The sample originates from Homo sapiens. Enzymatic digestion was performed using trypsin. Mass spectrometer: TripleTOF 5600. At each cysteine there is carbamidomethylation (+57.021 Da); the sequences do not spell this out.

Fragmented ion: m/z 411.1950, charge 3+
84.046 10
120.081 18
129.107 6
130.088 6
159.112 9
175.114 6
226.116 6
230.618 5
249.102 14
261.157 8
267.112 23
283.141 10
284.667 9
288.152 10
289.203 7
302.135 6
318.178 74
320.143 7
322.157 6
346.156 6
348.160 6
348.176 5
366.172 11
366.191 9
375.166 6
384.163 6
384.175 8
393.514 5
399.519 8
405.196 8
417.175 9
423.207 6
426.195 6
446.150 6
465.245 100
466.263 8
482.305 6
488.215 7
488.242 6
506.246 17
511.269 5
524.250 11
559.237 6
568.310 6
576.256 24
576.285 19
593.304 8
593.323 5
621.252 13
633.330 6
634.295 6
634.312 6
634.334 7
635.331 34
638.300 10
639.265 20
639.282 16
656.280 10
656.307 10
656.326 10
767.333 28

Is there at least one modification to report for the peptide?
No modification to report.

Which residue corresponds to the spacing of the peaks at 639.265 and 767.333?
Measured gap 128.068 versus residue mass 128.059: a match to glutamine (Q).

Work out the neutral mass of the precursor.
Neutral mass = 3 × (m/z − 1.00728) = 1230.563 Da.

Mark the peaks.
{"261.157": "y2 +NK", "318.178": "y3 +G", "465.245": "y4 +F", "593.304": "y5 +Q", "405.196": "y7^2+ +TD", "267.112": "b2 +EH", "366.172": "b3 +V", "423.207": "b4 +G", "524.250": "b5 +T", "639.265": "b6 +D", "320.143": "b6^2+", "767.333": "b7 +Q", "384.175": "b7^2+", "130.088": "y1-NH3", "576.285": "y5-NH3", "346.156": "y6-NH3^2+", "249.102": "b2-H2O", "348.160": "b3-H2O", "506.246": "b5-H2O", "621.252": "b6-H2O", "375.166": "b7-H2O^2+", "120.081": "F immonium"}

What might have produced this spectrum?
* EHVGTDQFGNK (0.99)

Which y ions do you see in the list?
y2, y3, y4, y5 and y7.